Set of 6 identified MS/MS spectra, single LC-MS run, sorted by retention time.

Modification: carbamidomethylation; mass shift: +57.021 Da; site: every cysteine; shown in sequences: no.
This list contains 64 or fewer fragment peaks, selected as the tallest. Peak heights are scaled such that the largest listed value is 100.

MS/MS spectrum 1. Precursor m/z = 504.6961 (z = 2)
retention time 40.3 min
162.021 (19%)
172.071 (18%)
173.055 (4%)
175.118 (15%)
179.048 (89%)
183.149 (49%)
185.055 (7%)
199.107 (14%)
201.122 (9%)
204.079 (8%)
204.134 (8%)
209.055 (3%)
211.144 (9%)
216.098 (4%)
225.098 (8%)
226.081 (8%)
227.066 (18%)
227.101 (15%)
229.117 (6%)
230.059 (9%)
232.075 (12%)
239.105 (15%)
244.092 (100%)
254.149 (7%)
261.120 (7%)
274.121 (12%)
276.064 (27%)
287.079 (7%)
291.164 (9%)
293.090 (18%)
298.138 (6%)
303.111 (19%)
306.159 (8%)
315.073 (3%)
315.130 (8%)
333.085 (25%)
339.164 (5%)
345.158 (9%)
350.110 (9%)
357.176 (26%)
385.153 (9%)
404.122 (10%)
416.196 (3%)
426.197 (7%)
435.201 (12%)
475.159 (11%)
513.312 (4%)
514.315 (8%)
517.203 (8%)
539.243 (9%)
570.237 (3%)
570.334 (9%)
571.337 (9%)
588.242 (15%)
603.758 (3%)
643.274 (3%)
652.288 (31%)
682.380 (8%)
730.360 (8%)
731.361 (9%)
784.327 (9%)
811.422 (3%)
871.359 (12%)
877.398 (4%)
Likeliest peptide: DQLCAAGNC - 0.99
PTMs: only the fixed ones; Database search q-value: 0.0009; Protein match: GatB/YqeY domain protein (SPO1378, Q5LTN5); Order not fixed by the main ion series: D1-Q2
Fragment matches:
  172.071 int(GN)
  179.048 y1+
  204.079 int(CA-CO)
  216.098 a2+
  226.081 b2-H2O+
  227.066 b2-NH3+
  232.075 int(CA)
  244.092 b2+
  274.121 int(LC)
  276.064 y2-NH3+
  293.090 y2+
  303.111 int(CAA)
  333.085 y3-NH3+
  339.164 b3-H2O+
  345.158 int(LCA)
  350.110 y3+
  357.176 b3+
  404.122 y4-NH3+
  416.196 int(LCAA)
  475.159 y5-NH3+
  517.203 b4+
  570.237 b5-H2O+
  588.242 b5+

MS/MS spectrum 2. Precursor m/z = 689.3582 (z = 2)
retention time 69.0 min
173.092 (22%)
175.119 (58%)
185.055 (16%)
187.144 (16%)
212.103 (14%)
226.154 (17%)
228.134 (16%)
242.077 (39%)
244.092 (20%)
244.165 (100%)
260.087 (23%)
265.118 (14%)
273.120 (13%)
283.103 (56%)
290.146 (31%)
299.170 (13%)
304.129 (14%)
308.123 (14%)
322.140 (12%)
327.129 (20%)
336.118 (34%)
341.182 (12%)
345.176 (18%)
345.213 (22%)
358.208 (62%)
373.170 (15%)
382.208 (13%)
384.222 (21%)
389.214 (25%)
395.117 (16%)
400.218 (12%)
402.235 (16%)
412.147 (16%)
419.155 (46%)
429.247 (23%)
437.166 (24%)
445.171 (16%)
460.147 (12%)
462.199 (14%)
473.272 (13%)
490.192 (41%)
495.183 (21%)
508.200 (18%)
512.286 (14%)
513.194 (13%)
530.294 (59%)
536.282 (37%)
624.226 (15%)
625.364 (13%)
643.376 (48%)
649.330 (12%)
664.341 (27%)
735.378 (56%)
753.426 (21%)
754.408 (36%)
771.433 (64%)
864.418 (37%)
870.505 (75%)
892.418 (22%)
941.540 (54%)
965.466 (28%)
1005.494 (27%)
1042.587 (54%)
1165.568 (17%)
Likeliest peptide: DGYTAVQLGAGTPK - 0.90
PTMs: none; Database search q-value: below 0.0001; Protein match: Large ribosomal subunit protein uL3 (rplC, Q5LLU6); Order not fixed by the main ion series: D1-Y3, P13-K14
Fragment matches:
  173.092 int(TA)
  226.154 y2-H2O+
  228.134 int(VQ)
  244.165 y2+
  265.118 int(YT)
  299.170 int(AVQ)
  304.129 int(GYT-H2O)
  308.123 a3+
  322.140 int(GYT)
  336.118 b3+
  345.213 y3+
  384.222 y4-H2O+
  400.218 int(TAVQ)
  402.235 y4+
  419.155 b4-H2O+
  437.166 b4+
  473.272 y5+
  490.192 b5-H2O+
  508.200 b5+
  512.286 y6-H2O+
  530.294 y6+
  625.364 y7-H2O+
  643.376 y7+
  753.426 y8-H2O+
  754.408 y8-NH3+
  771.433 y8+
  870.505 y9+
  941.540 y10+
  1042.587 y11+
Probable co-eluting peptide: DSGILNEGYAPNK, charge 2, m/z 689.33; its peaks: b3+ 260.087, y3+ 358.208, b4+ 373.170, y4+ 429.247, y6+ 649.330, y8+ 892.418, y9+ 1005.494

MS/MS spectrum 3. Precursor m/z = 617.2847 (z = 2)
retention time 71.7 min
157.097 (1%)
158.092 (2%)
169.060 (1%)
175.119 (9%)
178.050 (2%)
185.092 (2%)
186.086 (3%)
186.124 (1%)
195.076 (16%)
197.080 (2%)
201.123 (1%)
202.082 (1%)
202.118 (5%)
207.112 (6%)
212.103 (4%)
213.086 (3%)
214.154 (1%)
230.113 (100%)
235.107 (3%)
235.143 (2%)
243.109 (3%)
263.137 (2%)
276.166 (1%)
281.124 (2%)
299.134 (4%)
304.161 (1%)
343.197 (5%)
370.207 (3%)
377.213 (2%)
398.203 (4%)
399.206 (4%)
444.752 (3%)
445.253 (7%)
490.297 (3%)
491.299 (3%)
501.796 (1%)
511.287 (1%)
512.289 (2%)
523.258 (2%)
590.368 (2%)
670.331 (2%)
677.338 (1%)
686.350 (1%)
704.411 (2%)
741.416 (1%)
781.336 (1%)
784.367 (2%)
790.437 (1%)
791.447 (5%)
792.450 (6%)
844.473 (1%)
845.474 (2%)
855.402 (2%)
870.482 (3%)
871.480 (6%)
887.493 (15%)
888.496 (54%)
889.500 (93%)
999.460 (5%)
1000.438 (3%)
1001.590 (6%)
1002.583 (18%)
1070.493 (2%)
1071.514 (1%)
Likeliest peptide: YAGSANFSNFR - 0.90
PTMs: none; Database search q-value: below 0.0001; Protein match: Lipoprotein (SPO1274, Q5LTY6); Order not fixed by the main ion series: G3-S4, S8-F10
Fragment matches:
  158.092 y1-NH3+
  175.119 y1+
  207.112 a2+
  235.107 b2+
  523.258 y4+
  670.331 y5+
  784.367 y6+
  855.402 y7+
  999.460 y9+
  1070.493 y10+

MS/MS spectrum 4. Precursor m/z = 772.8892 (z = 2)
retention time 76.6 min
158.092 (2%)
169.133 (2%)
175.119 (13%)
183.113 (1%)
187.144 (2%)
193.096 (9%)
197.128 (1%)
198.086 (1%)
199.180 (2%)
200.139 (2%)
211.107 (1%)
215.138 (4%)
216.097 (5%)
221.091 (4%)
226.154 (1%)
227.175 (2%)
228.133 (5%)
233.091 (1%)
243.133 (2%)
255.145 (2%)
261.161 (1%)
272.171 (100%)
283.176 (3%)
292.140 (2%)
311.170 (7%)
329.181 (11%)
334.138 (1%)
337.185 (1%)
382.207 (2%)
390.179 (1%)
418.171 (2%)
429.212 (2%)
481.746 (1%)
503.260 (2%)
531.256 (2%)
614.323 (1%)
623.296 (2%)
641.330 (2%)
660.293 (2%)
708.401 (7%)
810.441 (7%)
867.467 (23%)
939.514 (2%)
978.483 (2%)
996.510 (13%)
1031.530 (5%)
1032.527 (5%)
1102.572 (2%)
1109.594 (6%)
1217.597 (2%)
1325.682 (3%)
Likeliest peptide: GYGGTLEGPVQVDPR - 0.99
PTMs: none; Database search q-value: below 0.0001; Protein match: Tetraacyldisaccharide 4'-kinase (lpxK, Q5LMW7); Order not fixed by the main ion series: G1-Y2, G3-T5, P9-V10, Q11-D13
Fragment matches:
  158.092 y1-NH3+
  169.133 int(PV-CO)
  175.119 y1+
  187.144 int(TL-CO)
  193.096 a2+
  197.128 int(PV)
  198.086 int(GGT-H2O)
  215.138 int(TL)
  216.097 int(GGT)
  221.091 b2+
  243.133 int(LE)
  255.145 y2-NH3+
  272.171 y2+
  382.207 int(GPVQ)
  418.171 b5-H2O+
  531.256 b6-H2O+
  614.323 y5+
  660.293 b7-H2O+
  810.441 y7+
  867.467 y8+
  996.510 y9+
  1109.594 y10+
Probable co-eluting peptide: LNTIAPGHVTMYVK, charge 2, m/z 772.42; its peaks: b2+ 228.133, b3+ 329.181, y5+ 641.330, y9+ 1031.530, y10+ 1102.572

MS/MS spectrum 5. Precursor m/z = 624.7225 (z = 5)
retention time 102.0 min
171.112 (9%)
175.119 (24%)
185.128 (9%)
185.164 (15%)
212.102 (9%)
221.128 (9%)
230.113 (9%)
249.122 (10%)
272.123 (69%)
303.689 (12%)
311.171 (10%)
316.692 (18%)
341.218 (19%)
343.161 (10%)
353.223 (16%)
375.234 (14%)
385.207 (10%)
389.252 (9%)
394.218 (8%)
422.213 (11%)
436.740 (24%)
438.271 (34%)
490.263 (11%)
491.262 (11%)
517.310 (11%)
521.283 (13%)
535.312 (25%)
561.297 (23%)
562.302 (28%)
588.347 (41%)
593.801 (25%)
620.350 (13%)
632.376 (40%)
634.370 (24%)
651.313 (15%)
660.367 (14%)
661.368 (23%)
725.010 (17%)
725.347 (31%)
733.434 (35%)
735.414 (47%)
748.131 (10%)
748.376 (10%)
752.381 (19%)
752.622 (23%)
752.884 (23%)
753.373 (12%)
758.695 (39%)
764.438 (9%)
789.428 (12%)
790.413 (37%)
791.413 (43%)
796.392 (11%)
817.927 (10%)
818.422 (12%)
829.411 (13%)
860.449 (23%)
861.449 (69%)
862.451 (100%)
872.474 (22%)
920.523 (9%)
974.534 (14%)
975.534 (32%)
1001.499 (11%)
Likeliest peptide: LGLNHVVITSVDRDDLADGGAEHFAQTIR - 0.99
PTMs: none; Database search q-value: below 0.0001; Protein match: Lipoyl synthase (lipA, Q5LRM3); Order not fixed by the main ion series: L1-G2, L3-V6, S10-D15, L16-A17, G19-E22, T27-I28
Fragment matches:
  171.112 b2+
  175.119 y1+
  389.252 y3+
  422.213 int(GLNH)
  436.740 y7++
  517.310 y4+
  588.347 y5+
  593.801 y11++
  634.370 b6+
  651.313 y12++
  725.010 y20+++
  725.347 y20+++ 13C
  733.434 b7+
  735.414 y6+
  758.695 y21+++
  796.392 y22+++
  817.927 b15++
  818.422 b15++ 13C
  829.411 y23+++
  872.474 y7+

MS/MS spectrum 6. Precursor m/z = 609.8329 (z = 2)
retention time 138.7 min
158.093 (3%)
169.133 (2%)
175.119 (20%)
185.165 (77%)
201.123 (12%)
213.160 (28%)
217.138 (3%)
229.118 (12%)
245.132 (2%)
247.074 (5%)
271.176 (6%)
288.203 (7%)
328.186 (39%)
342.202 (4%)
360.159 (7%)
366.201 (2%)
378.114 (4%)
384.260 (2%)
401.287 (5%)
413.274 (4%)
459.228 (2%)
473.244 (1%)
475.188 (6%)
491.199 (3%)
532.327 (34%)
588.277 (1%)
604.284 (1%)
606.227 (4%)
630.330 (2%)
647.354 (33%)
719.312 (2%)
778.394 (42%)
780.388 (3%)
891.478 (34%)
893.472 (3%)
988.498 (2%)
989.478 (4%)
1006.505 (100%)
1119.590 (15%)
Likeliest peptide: VLDLMDMILR - 0.99
PTMs: none; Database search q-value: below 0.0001; Protein match: DNA polymerase III subunit gamma/tau (dnaX, Q5LML3); Order not fixed by the main ion series: none
Fragment matches:
  158.093 y1-NH3+
  175.119 y1+
  185.165 a2+
  201.123 int(LD-CO)
  213.160 b2+
  217.138 int(LM-CO)
  229.118 int(LD)
  245.132 int(LM)
  247.074 int(MD)
  271.176 y2-NH3+
  288.203 y2+
  328.186 b3+
  342.202 int(LDL)
  360.159 int(DLM)
  378.114 int(MDM)
  384.260 y3-NH3+
  401.287 y3+
  473.244 int(LDLM)
  475.188 int(DLMD)
  491.199 int(LMDM)
  532.327 y4+
  630.330 y5-NH3+
  647.354 y5+
  778.394 y6+
  891.478 y7+
  988.498 y8-H2O+
  989.478 y8-NH3+
  1006.505 y8+
  1119.590 y9+

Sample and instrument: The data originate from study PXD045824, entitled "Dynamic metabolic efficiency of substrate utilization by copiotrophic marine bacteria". The study covers Alteromonas macleodii and Ruegeria pomeroyi DSS-3. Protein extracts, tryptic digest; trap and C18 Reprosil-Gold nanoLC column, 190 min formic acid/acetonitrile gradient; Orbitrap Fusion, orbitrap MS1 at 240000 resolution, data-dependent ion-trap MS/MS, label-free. Sample details: strain: DSS-3; material: cells; medium: acetate. Protease used: trypsin. Instrument of acquisition: Orbitrap Fusion.